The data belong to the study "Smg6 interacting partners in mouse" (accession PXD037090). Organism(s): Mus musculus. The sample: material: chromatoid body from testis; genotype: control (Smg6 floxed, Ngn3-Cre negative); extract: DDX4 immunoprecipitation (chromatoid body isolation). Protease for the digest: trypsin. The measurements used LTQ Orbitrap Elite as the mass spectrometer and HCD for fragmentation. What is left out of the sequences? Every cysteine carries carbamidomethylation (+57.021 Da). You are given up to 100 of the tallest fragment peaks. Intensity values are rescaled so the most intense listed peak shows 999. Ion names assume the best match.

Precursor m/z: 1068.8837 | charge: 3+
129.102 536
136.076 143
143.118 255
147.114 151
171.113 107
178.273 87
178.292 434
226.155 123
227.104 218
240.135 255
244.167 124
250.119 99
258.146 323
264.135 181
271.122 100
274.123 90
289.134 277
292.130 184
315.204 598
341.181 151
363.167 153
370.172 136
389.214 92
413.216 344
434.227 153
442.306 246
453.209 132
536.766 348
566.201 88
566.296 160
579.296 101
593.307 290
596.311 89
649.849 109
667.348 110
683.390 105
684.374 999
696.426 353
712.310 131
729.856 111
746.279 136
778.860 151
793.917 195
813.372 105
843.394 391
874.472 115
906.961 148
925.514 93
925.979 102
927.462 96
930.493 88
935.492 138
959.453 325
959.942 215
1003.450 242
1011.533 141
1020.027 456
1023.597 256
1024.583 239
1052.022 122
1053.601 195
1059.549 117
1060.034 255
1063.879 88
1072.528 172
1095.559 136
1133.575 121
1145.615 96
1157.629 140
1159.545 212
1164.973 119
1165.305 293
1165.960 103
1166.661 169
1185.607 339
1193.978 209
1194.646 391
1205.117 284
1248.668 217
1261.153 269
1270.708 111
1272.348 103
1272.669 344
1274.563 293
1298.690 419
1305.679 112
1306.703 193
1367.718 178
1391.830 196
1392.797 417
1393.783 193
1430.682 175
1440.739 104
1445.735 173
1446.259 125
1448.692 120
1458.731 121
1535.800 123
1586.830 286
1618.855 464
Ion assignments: 147.114 is y1; 315.204 is y3; 684.374 is y7; 1166.661 is y12; 1618.855 is y16; 292.130 is b2; 1072.528 is b9; 536.766 is b9^2; 1185.607 is b10; 593.307 is b10^2; 1298.690 is b11; 649.849 is b11^2; 1458.731 is b12; 729.856 is b12^2; 1586.830 is b13; 793.917 is b13^2; 906.961 is b15^2; 1133.575 is b19^2; 1261.153 is b22^2; 1445.735 is b26^2; 129.102 is y1-H2O; 667.348 is y7-NH3; 274.123 is b2-H2O; 264.135 is a2; 370.172 is internal-PSAN; 596.311 is internal-PELNAA; 136.076 is Imm-Y
Proposed peptide: YQSHRDTIALLCKPEPELNAAIPSANPAK, probable, 90%
Modified residues: only the fixed ones | Monoisotopic mass: 3203.6397 Da | Precursor error: -3.3 ppm | Organism: Mus musculus | Stretches of unproven order: Y1-Q2, S3-A9, P14-E15, P16-E17, L18-N19, A20-I22, P23-N26, P27-A28